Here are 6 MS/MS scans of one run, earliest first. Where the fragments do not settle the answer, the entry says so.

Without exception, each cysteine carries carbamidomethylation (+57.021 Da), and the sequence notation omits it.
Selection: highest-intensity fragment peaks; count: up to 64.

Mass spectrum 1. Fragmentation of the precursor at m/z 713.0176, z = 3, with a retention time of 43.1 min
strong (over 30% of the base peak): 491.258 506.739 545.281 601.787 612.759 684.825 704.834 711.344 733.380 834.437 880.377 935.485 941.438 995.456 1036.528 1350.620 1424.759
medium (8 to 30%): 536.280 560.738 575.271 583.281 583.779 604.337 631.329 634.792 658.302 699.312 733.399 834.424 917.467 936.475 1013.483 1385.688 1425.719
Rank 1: QQQATATETAATTTEIGATSR
Confidence in the match: very likely
Monoisotopic mass: 2136.0295 Da
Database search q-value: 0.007
Peak labels: 491.258 = y(5) | 545.281 = y(11)-H2O^2+ | 604.337 = y(6) | 631.329 = y(13)-H2O^2+ | 711.344 = b(7)-H2O | 733.380 = y(7) | 834.437 = y(8) | 917.467 = y(9)-H2O | 935.485 = y(9) | 941.438 = b(9)-H2O | 1036.528 = y(10)

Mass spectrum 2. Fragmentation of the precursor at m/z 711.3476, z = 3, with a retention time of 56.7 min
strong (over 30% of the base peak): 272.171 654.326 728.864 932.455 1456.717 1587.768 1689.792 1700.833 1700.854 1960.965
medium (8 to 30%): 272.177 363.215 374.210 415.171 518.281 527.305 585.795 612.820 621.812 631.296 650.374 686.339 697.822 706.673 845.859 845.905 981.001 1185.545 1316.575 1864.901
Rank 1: GNPYLMSQAEQDAALRDPR
Confidence in the match: very likely
Monoisotopic mass: 2131.0117 Da
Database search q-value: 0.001
Peak labels: 272.171 = y(2) | 374.210 = internal-PYL | 585.795 = y(10)^2+ | 654.326 = y(17)^3+ | 728.864 = y(13)^2+ | 932.455 = y(16)^2+ | 1316.575 = b(12)-H2O | 1456.717 = y(13) | 1587.768 = y(14) | 1700.833 = y(15) | 1960.965 = y(17)

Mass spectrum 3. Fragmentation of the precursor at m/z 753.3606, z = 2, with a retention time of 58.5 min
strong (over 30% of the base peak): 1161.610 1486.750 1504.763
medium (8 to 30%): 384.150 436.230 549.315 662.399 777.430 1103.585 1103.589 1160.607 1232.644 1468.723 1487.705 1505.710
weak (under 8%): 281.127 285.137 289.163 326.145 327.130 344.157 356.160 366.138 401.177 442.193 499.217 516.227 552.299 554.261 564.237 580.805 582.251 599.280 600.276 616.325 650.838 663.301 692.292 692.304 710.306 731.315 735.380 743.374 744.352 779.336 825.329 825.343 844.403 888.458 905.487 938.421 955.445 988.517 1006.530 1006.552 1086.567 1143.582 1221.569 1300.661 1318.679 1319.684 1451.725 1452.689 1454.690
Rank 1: FHTLDIDAASEMR
Confidence in the match: toss-up
Peak labels: 285.137 = b(2) | 744.352 = parent-H2O^2+ | 779.336 = y(7) | 1221.569 = y(11) | 1505.710 = parent

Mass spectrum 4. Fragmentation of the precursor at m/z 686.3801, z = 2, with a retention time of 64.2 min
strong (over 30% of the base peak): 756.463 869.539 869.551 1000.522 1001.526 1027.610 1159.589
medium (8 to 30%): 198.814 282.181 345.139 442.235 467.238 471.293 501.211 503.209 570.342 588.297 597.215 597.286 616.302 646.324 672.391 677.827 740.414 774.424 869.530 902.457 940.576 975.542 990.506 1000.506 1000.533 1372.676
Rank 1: SEGASALATINPLK
Confidence in the match: very likely
Monoisotopic mass: 1370.7405 Da
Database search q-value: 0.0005
Peak labels: 345.139 = b(4) | 471.293 = y(4) | 503.209 = b(6) | 588.297 = a(7) | 616.302 = b(7) | 756.463 = y(7) | 869.551 = y(8) | 940.576 = y(9) | 1027.610 = y(10)

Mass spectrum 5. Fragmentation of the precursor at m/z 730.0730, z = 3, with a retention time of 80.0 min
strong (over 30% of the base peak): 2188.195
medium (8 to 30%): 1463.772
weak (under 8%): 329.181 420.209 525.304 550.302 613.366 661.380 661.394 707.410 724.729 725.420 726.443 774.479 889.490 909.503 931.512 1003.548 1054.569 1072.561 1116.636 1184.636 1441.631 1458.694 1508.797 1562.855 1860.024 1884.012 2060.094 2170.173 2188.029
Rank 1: KAEPVTVPSYINDIIKDASK
Confidence in the match: near certain
Monoisotopic mass: 2187.1787 Da
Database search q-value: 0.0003
From protein: Internal (Core) protein (A0A6M4B765)
Peak labels: 329.181 = b(3) | 420.209 = y(4) | 525.304 = b(5) | 550.302 = y(10)-NH3^2+ | 661.394 = y(6) | 707.410 = b(7)-H2O | 725.420 = b(7) | 774.479 = y(7) | 889.490 = y(8) | 909.503 = b(9) | 1003.548 = y(9) | 1054.569 = b(10)-H2O | 1072.561 = b(10) | 1116.636 = y(10) | 1463.772 = y(13) | 1562.855 = y(14) | 1860.024 = y(17) | 1884.012 = b(17) | 2060.094 = y(19) | 2188.195 = parent

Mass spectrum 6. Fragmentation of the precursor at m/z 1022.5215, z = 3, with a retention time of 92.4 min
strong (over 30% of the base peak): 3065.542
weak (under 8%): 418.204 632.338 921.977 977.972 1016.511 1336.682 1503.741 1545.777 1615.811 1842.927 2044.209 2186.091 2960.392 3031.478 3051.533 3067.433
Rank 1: VQGESNIQKFNDALANLNQTFTTLENR
Confidence in the match: toss-up
Peak labels: 418.204 = y(3) | 632.338 = y(5) | 921.977 = b(17)^2+ | 1016.511 = parent-H2O^3+ | 1336.682 = y(11) | 1503.741 = y(13)-H2O | 1615.811 = b(15) | 1842.927 = b(17) | 2186.091 = b(20) | 3065.542 = parent

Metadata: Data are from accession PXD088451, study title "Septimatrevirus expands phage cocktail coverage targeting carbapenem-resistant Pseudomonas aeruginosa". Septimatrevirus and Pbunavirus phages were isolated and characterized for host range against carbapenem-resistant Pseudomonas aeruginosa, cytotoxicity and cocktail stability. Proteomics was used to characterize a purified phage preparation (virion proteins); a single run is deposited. Proteins were subjected to digestion with trypsin. Spectra from timsTOF HT.